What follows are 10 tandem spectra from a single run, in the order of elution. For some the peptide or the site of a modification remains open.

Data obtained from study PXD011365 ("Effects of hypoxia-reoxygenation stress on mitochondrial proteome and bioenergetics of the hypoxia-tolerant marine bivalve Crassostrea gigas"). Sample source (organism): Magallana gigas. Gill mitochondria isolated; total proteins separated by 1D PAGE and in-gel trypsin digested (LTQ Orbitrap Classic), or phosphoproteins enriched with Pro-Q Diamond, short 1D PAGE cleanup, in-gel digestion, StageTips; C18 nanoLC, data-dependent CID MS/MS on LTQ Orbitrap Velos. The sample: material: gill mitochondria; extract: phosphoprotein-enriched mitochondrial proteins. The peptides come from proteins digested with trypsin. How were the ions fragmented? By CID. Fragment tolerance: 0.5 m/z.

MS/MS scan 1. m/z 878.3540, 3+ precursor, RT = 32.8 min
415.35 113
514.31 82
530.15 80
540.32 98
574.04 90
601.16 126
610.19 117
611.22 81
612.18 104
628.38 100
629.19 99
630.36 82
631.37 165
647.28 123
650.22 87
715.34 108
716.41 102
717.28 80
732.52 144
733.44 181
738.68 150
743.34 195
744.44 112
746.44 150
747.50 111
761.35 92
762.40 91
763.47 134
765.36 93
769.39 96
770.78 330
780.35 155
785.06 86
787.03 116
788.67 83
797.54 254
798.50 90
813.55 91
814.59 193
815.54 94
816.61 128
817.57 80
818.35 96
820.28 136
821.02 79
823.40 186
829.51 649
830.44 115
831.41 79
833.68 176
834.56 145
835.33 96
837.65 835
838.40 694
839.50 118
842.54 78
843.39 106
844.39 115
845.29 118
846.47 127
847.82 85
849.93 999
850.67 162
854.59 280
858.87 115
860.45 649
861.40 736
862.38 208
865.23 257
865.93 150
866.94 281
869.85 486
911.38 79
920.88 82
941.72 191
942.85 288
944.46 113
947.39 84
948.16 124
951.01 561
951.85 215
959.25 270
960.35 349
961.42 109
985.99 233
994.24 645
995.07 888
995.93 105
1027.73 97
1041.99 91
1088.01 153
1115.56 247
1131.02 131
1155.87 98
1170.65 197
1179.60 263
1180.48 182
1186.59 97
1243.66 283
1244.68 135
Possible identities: {"ENESGESPEPTQEGN(+0.98)EDRNEQQE": "speculative", "ENESGESPEPTQEGNEDRN(+0.98)EQQE": "speculative"}
The doubt is over which residue is modified.
Observed mass: 2632.040 Da
Annotated peaks (first sequence): y5 647.28, y14(2+) 837.65, y16(2+) 951.01, b9 959.25, b18(2+) or y17(2+) 994.24, b20(2+) 1115.56, y20(2+) 1131.02, b21(2+) 1179.60, b22(2+) or y22-H2O(2+) 1243.66

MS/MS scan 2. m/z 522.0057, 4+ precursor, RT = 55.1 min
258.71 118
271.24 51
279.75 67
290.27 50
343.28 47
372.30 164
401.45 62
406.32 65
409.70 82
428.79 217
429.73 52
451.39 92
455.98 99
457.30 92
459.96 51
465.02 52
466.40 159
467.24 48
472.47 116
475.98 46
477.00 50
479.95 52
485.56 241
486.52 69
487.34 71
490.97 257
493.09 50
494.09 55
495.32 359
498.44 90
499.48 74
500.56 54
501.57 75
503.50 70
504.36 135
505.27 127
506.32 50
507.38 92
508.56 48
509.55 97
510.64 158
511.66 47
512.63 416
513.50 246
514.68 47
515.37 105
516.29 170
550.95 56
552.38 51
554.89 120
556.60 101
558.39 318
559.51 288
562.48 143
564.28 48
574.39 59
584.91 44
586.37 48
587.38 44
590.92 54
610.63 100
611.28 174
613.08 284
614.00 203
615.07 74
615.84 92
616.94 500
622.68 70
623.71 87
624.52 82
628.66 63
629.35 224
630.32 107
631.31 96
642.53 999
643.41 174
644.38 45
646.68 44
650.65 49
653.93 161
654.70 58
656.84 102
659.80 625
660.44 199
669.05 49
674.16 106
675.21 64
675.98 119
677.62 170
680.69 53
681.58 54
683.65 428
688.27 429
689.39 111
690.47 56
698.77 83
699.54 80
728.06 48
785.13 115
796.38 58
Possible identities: {"TVLPHHMAGGPQGLGDPEDR at M+1": "firm"}
Formula: C88H138N28O29S
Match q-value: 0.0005
Taxon: Magallana gigas
Observed mass: 2083.994 Da (M+1 peak)
Annotated peaks: y2 290.27, y4 516.29, b13(2+) 642.53, y6 688.27, y6 13C 689.39, b14(2+) 698.77, b16(2+) 785.13

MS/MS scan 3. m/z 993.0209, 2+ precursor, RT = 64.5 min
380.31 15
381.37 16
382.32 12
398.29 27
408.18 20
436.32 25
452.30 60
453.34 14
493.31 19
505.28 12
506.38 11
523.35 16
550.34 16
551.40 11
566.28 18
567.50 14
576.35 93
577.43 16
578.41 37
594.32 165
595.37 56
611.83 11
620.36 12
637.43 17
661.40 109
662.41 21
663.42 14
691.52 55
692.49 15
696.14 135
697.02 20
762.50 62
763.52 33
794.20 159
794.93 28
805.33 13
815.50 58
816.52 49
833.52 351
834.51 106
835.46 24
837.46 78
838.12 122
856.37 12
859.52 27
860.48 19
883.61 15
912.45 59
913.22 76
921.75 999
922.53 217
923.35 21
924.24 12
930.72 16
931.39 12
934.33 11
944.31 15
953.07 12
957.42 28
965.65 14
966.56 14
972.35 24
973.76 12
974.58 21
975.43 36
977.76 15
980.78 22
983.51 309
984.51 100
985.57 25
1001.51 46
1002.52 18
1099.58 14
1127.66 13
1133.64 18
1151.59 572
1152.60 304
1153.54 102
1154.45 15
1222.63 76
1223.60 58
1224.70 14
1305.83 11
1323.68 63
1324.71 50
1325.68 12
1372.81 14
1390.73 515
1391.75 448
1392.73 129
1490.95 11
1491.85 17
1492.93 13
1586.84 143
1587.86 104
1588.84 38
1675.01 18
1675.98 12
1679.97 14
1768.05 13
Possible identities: {"AAPASPVPAAPAPPQPAGMSAK at M+1": "firm"}
Formula: C88H142N24O26S
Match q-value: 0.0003
Observed mass: 1984.027 Da (M+1 peak)
Annotated peaks: b5 398.29, y4 436.32, b7-H2O 576.35, b7-H2O 13C 577.43, b7 594.32, b7 13C 595.37, y7 661.40, y7 13C 662.41, b8 691.52, b8 13C 692.49, y15(2+) 696.14, b9 762.50, b9 13C 763.52, y17(2+) 794.20, b10-H2O 815.50, b10 833.52, b10 13C 834.51, y18(2+) 837.46, y20(2+) 921.75, b12 1001.51, b12 13C 1002.52, y12 1151.59, y12 13C 1152.60, y13 1222.63, y13 13C 1223.60, b15 1323.68, b15 13C 1324.71, y15 1390.73, y15 13C 1391.75, y17 1586.84, y17 13C 1587.86

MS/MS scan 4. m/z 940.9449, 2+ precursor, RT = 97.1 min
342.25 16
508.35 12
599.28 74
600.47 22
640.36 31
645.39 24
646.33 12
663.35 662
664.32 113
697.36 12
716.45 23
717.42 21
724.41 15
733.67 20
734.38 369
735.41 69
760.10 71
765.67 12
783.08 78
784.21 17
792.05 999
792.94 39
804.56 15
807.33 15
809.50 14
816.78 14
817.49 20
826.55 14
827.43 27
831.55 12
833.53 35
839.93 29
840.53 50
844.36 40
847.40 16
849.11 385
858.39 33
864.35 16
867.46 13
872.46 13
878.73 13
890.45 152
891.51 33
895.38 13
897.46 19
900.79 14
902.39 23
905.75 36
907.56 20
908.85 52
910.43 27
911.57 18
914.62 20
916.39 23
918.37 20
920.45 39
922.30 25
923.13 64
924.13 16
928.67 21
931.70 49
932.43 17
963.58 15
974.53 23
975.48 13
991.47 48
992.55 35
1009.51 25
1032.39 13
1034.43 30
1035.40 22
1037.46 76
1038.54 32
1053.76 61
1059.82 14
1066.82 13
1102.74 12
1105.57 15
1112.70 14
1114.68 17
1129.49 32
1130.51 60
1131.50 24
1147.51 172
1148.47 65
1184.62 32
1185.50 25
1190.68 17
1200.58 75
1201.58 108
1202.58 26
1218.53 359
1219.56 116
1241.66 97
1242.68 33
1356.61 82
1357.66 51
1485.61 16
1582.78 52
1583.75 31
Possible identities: {"AINPEN(+0.98)GFFGVAPGTNM(+15.99)K": "firm"}
Formula: C83H125N21O27S
Error: -1.2 ppm
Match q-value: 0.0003
Observed mass: 1879.875 Da
Annotated peaks: b6 640.36, y6-H2O 645.39, y6 663.35, y6 13C 664.32, y7 734.38, y7 13C 735.41, y15(2+) 792.05, b8-NH3 827.43, y8 833.53, b8 844.36, y16(2+) 849.11, y9 890.45, y9 13C 891.51, b9-NH3 974.53, b9-NH3 13C 975.48, b9 991.47, b9 13C 992.55, y10 1037.46, y10 13C 1038.54, b11-H2O 1129.49, b11-NH3 1130.51, b11-NH3 13C 1131.50, b11 1147.51, b11 13C 1148.47, y11 1184.62, y11 13C 1185.50, b12-H2O 1200.58, b12-NH3 1201.58, b12-NH3 13C 1202.58, b12 1218.53, b12 13C 1219.56, y12 1241.66, y12 13C 1242.68, y13 1356.61, y13 13C 1357.66, y15 1582.78, y15 13C 1583.75

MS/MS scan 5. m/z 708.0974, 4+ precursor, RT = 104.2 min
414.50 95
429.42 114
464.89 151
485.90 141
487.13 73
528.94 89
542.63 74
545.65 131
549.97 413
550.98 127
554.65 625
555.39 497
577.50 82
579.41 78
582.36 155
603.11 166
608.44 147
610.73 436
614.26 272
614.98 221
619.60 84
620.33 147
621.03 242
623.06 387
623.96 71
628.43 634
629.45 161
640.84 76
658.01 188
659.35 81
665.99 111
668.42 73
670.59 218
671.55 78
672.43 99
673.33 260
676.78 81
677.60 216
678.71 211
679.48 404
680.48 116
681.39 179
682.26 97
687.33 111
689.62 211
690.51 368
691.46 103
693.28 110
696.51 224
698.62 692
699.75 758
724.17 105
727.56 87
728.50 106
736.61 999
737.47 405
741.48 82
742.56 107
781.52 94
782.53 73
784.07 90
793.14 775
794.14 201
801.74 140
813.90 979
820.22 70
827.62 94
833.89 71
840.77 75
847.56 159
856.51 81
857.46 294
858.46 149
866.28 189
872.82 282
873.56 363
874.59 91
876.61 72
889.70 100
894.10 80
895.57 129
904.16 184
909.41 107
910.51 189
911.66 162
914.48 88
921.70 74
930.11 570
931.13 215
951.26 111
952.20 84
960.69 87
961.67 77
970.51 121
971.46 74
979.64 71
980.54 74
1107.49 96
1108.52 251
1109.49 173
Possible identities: {"ILHSYGADINC(+57.02)LDEEGLTPLHYAAR at M+1": "good", "ILHSYGADIN(+0.98)C(+57.02)LDEEGLTPLHYAAR": "speculative"}
The extra dalton could be deamidation or an isotope peak.
Formula: C124H190N34O40S
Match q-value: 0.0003
Taxon: Magallana gigas
Observed mass: 2828.360 Da (M+1 peak)
Annotated peaks (first sequence): b8(2+) 429.42, y10(2+) 549.97, b11(2+) 623.06, y13(2+) 736.61, y14(2+) 793.14, y7 827.62, b8 857.46, b8 13C 858.46, y15(2+) 872.82, y16(2+) 930.11, b17(2+) 951.26, b9 970.51, b9 13C 971.46

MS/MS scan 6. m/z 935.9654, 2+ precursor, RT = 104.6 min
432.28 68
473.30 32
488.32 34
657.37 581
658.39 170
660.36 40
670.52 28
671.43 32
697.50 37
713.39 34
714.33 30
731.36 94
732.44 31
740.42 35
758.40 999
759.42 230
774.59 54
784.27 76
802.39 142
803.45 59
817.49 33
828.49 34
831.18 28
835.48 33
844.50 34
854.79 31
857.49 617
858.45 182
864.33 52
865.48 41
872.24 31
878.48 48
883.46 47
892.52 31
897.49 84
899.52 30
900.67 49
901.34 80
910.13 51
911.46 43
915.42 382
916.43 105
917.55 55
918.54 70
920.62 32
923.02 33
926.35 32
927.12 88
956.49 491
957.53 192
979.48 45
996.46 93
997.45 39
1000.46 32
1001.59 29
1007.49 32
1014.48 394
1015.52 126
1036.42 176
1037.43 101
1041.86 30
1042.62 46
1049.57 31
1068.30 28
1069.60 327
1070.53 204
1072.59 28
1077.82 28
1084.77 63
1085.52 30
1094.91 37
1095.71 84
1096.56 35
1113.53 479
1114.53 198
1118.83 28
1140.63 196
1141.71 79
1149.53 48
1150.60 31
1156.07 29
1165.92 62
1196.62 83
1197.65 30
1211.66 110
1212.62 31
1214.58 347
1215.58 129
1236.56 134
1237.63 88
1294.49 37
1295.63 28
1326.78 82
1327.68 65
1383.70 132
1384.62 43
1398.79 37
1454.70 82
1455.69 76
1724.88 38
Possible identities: no reliable match
Observed mass: 1869.916 Da

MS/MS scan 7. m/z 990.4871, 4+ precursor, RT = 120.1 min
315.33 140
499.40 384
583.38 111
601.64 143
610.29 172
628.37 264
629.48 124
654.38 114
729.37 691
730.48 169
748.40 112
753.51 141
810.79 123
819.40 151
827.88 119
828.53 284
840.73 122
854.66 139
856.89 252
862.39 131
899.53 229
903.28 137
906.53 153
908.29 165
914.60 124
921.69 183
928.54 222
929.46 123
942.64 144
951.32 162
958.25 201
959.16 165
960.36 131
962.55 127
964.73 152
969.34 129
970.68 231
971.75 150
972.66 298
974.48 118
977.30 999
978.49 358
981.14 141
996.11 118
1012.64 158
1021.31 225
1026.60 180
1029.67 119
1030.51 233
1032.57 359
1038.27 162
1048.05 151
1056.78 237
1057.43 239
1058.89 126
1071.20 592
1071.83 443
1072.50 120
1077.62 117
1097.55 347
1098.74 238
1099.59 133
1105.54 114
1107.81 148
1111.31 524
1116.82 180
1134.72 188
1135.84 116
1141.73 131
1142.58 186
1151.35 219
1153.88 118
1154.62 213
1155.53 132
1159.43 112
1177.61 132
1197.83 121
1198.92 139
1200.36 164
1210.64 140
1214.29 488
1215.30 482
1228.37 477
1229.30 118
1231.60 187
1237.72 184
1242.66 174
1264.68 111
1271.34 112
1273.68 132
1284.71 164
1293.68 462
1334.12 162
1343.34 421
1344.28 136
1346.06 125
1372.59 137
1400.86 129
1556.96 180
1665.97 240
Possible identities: {"EKPDATPTPSVESVASEASSAASTATLVNETTVTEPSPAK at M+1": "good"}
Formula: C166H273N43O68
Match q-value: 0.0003
Observed mass: 3957.919 Da (M+1 peak)
Annotated peaks: y3 315.33, y5 499.40, y6 628.37, y6 13C 629.48, y7 729.37, y7 13C 730.48, y8 828.53, b19(2+) 942.64, b21-H2O(2+) or y10-H2O 1012.64, y10 1030.51, y21(2+) 1038.27, b11-H2O 1105.54, b24(2+) 1151.35, y11 1159.43, b26-H2O(2+) 1228.37, y12 1273.68, b27(2+) 1293.68, b28(2+) 1343.34, y13 1372.59, b32-H2O(2+) 1556.96, b34(2+) 1665.97

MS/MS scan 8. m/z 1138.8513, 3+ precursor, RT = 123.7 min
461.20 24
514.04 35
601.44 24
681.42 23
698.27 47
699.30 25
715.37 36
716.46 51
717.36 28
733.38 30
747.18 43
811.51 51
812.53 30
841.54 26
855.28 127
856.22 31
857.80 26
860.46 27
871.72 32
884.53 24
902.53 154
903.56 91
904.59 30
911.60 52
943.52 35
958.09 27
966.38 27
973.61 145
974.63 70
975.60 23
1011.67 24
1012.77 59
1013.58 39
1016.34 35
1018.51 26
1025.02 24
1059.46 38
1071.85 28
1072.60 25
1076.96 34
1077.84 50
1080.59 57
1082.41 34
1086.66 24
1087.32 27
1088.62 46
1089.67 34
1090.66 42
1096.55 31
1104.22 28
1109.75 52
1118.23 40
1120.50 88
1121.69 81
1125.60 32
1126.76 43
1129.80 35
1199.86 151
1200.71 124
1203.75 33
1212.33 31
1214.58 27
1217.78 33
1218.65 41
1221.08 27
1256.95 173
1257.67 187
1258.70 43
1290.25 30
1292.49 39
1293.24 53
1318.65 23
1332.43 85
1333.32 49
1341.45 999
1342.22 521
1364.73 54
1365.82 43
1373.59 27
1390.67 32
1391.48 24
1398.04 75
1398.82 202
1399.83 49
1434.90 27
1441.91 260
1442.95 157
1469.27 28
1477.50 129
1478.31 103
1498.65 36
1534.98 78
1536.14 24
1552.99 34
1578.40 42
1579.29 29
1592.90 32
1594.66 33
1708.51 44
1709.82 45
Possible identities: {"SGNSDASNPADMNESDLSEKFEDAPFSPTIIK at M+1": "tentative", "SGNSDASNPADMN(+0.98)ESDLSEKFEDAPFSPTIIK": "speculative"}
The extra dalton could be deamidation or an isotope peak.
Taxon: Magallana gigas
Observed mass: 3413.532 Da (M+1 peak)
Annotated peaks (first sequence): b5 461.20, b8 733.38, y15(2+) 855.28, y8 902.53, y8 13C 903.56, y16(2+) 911.60, y9 973.61, y9 13C 974.63, y10 1088.62, y10 13C 1089.67, y21(2+) 1199.86, y11 1217.78, b23(2+) 1221.08, b24(2+) or y22(2+) 1256.95, y24-H2O(2+) 1332.43, y24(2+) 1341.45, y12 1364.73, y12 13C 1365.82, b14 1390.67, b14 13C 1391.48, y26(2+) 1441.91, b15 or y27(2+) 1477.50

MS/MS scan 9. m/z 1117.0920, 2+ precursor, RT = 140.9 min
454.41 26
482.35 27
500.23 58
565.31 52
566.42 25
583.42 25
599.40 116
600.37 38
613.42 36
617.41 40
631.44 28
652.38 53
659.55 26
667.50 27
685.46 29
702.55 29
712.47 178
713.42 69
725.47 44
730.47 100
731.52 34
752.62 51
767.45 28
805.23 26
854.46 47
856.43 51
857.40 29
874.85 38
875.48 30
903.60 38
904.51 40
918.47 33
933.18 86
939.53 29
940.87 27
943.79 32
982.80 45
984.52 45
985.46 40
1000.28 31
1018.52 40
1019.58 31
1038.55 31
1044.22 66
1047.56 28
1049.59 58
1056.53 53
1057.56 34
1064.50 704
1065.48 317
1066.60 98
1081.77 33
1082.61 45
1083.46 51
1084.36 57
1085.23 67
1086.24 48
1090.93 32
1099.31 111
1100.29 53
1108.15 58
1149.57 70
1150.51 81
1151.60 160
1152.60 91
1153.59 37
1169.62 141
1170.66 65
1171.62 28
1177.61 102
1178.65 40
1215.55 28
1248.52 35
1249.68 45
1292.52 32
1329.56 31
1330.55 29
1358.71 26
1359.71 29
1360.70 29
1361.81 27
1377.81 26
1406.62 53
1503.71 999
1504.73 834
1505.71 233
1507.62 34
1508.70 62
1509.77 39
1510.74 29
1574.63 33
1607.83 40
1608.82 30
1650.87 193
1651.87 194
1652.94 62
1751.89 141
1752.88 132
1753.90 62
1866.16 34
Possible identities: no peptide assigned
Observed mass: 2232.169 Da

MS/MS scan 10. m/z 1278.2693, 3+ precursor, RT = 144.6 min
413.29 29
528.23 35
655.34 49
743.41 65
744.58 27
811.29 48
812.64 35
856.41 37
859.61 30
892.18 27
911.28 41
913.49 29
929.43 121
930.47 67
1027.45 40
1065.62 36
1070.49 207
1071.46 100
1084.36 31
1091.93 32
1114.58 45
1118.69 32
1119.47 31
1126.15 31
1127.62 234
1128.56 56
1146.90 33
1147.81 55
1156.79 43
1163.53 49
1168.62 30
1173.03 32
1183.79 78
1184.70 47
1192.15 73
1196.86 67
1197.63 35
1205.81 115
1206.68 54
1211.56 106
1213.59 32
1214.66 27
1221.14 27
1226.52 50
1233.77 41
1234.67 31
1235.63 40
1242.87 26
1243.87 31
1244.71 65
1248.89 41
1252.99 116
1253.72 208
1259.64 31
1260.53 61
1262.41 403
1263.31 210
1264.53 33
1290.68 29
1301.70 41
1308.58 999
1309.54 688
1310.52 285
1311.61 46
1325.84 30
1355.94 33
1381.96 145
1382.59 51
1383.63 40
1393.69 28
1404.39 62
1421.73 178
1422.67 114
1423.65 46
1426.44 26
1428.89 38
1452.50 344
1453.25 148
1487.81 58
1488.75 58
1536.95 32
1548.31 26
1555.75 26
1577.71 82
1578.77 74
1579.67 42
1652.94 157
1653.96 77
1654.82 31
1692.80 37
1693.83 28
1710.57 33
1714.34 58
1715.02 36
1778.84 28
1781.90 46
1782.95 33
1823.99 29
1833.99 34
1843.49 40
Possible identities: {"PSIDDSKPISWAEQ(+0.98)VEQVEDGVLPPSSEQYDEEK at M+1": "tentative", "PSIDDSKPISWAEQVEQ(+0.98)VEDGVLPPSSEQYDEEK at M+1": "speculative", "PSIDDSKPISWAEQVEQVEDGVLPPSSEQYDEEK at M+2": "speculative"}
The extra dalton could be deamidation or an isotope peak.
Observed mass: 3831.786 Da (M+1 peak)
Annotated peaks (first sequence): b4 413.29, b5 528.23, b7 743.41, b7 13C 744.58, y6 811.29, y8 1027.45, b19(2+) 1070.49, y9 1114.58, b21(2+) 1156.79, b22(2+) 1205.81, y10 1211.56, b11 1226.52, b23-H2O(2+) 1253.72, b23(2+) 1262.41, y11 1308.58, y11 13C 1309.54, y12 1421.73, y12 13C 1422.67, b14 1555.75, y14 1577.71, y14 13C 1578.77, y29(2+) 1652.94, y15 1692.80, y15 13C 1693.83, y30(2+) 1710.57, b31(2+) 1714.34, b32(2+) 1778.84, b33(2+) 1843.49